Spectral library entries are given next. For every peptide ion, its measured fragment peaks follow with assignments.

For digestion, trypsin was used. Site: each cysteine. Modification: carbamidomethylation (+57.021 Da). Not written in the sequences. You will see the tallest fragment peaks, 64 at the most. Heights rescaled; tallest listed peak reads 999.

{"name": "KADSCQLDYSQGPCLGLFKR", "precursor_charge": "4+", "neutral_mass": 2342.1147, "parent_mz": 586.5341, "ions": {"175.1187": [438, "y1"], "197.1279": 84, "213.0864": 236, "216.0971": 95, "226.1182": 216, "229.1174": 94, "251.1023": 253, "258.0878": 73, "279.0977": 108, "283.1397": [137, "internal QGP"], "289.1905": 468, "303.2075": 87, "312.1774": 468, "315.1115": [116, "internal GPC"], "317.1854": 241, "344.2068": 73, "355.1611": 83, "378.7367": 103, "393.7067": 73, "402.1957": [83, "b4"], "419.2242": 154, "420.7132": 188, "429.2268": 448, "436.2496": 153, "445.2808": 107, "450.2462": 195, "495.7812": [179, "y8++"], "503.2925": 396, "524.2911": [370, "y9++"], "540.2882": 123, "556.3146": 119, "562.2286": [160, "b5"], "574.3226": 347, "579.2413": 251, "579.3210": 107, "579.8112": [329, "y10-NH3++"], "580.3253": 131, "594.9212": 74, "595.2636": 100, "614.3193": 77, "620.3870": [544, "y5"], "631.8362": [223, "y11++"], "632.3354": 787, "639.3583": 90, "673.2577": [104, "b6-NH3"], "687.4082": 382, "690.2858": [410, "b6"], "713.3688": [108, "y12++"], "733.4704": [276, "y6"], "743.3680": 175, "750.8185": 75, "760.3937": 324, "770.8832": [107, "y13++"], "803.3654": [86, "b7"], "822.4081": 107, "840.4270": 91, "857.4454": 999, "870.4265": 124, "893.5110": 160, "899.4833": 112, "918.3983": [299, "b8"], "972.4699": 100, "990.5543": [315, "y8"], "1047.5756": [507, "y9"]}}
Reliability: very high

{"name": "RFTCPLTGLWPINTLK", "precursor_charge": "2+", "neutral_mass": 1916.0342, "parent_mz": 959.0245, "ions": {"136.0750": 123, "138.0542": 98, "141.1020": 29, "147.1120": [223, "y1"], "159.0908": [306, "W immonium"], "166.0603": 69, "168.0649": 29, "175.1181": 89, "183.1481": [151, "internal PL-CO"], "198.0860": [42, "internal NT-H2O"], "204.0857": 94, "211.1430": [148, "internal PL"], "216.0970": [96, "internal NT"], "244.1655": 37, "260.1961": [180, "y2"], "261.1234": 32, "261.1544": 31, "272.1709": 28, "274.0910": 81, "322.1862": 37, "325.1855": [230, "internal PIN"], "340.1858": 78, "361.2432": [152, "y3"], "398.1796": 32, "408.2239": 172, "426.1796": 39, "426.2299": [170, "internal PINT"], "461.2731": 37, "475.2852": [239, "y4"], "495.2560": 29, "521.3057": [80, "y9++"], "565.2526": [84, "b4"], "573.2463": 36, "574.3578": 37, "616.8135": [93, "b10++"], "665.3340": [40, "b11++"], "665.8345": [56, "b11++ iso1"], "667.4078": [29, "y6-H2O"], "668.3951": [88, "y6-NH3"], "685.4229": [457, "y6"], "687.4404": 32, "747.3905": [30, "a6"], "775.3891": [92, "b6"], "871.4963": [113, "y7"], "876.4326": [102, "b7"], "896.4522": 32, "933.4609": [120, "b8"], "950.0110": [36, "precursor-H2O++"], "950.5079": [105, "precursor-NH3++"], "1018.5458": [201, "a9"], "1041.6080": [38, "y9"], "1046.5437": [471, "b9"], "1101.5153": 167, "1110.5852": 72, "1188.6104": 31, "1204.6281": [447, "a10"], "1214.6083": [76, "b10-H2O"], "1215.5934": [97, "b10-NH3"], "1232.6194": [999, "b10"], "1414.7661": [172, "a12"], "1442.7679": [147, "b12"], "1556.8052": [125, "b13"], "1629.8491": 94, "1771.9618": 30}}
Reliability: very high

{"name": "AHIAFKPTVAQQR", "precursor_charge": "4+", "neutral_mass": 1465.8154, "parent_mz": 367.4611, "ions": {"110.0710": [203, "H immonium"], "112.0867": [48, "R-NH3 immonium"], "115.0863": 73, "116.0702": 60, "120.0803": [179, "F immonium"], "128.0812": 23, "129.0653": 66, "129.1017": 303, "136.0756": 34, "136.0864": 50, "155.1171": 23, "158.0917": [108, "y1-NH3"], "166.0602": 93, "167.1176": 53, "171.1120": [97, "internal VA"], "173.1277": 151, "175.1180": [359, "y1"], "181.0938": 142, "181.1106": 94, "183.1479": 52, "185.1275": [48, "internal IA"], "192.0753": 233, "199.1073": [70, "internal PT"], "209.1020": [999, "b2"], "226.1532": [49, "internal KP"], "234.6123": 56, "239.1122": 25, "240.0956": 73, "251.1478": [43, "internal HI"], "252.0950": 36, "268.1387": 44, "269.1227": 23, "276.1696": [49, "internal FK"], "280.1646": [72, "internal PTV-H2O"], "285.1658": [57, "y2-H2O"], "286.1495": [217, "y2-NH3"], "298.1745": [42, "internal PTV"], "303.1754": [438, "y2"], "322.1855": [470, "b3"], "332.1949": [23, "internal IAF"], "350.1803": 76, "380.1550": 71, "393.2228": [271, "b4"], "396.1989": 83, "397.1790": 86, "413.2238": [64, "y3-H2O"], "414.2069": [668, "y3-NH3"], "424.7411": [78, "b8-H2O++"], "426.2692": [44, "internal KPTV"], "431.2336": [384, "y3"], "433.7480": [54, "b8++"], "434.2492": 65, "446.2736": 25, "467.2331": 71, "468.2172": 47, "485.2435": [245, "y4-NH3"], "502.2697": [269, "y4"], "512.2985": [74, "a5"], "540.2903": [246, "b5"], "557.3175": 77, "668.3817": [62, "b6"], "746.3513": 50, "751.4227": 49, "767.4506": 39}}
Reliability: very high

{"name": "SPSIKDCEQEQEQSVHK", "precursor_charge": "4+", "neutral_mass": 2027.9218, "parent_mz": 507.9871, "ions": {"147.1127": [257, "y1"], "156.0768": 113, "157.0971": [485, "a2"], "173.1287": 247, "175.1192": 122, "183.0764": 283, "185.0922": [424, "b2"], "211.0709": 369, "213.0864": 331, "240.0975": 132, "241.0813": 106, "242.1498": 69, "258.1093": 55, "266.1617": [209, "y2-H2O"], "274.1871": 191, "280.0926": 198, "284.1714": [363, "y2"], "298.1036": 183, "300.1176": 73, "303.2125": 119, "306.1545": [44, "b6-NH3++"], "322.1603": 124, "323.1364": 46, "324.1667": [66, "internal SVH"], "336.1669": 63, "351.1294": 63, "369.1400": 52, "370.6877": 550, "378.7187": 69, "383.2404": [47, "y3"], "402.2824": 693, "402.7151": 229, "409.2328": 60, "431.2358": 200, "470.2748": [272, "y4"], "479.7220": 48, "499.7470": 140, "515.2825": 160, "517.3087": 256, "533.2057": [45, "internal KDCE"], "546.2655": 62, "581.3047": [148, "y5-NH3"], "598.3290": [137, "y5"], "615.2239": 58, "615.6215": [48, "y15+++"], "626.3127": 72, "628.3413": 55, "643.3175": 999, "646.3514": 381, "671.3345": 122, "676.3240": 175, "717.3934": 313, "727.3715": [154, "y6"], "733.3254": 54, "740.3707": 615, "756.4221": 50, "768.3870": 51, "784.4227": 72, "791.3494": 45, "804.4215": 701, "838.3980": [56, "y7-NH3"], "855.4263": [52, "y7"], "919.4459": 429, "984.4736": [44, "y8"]}}
Reliability: very high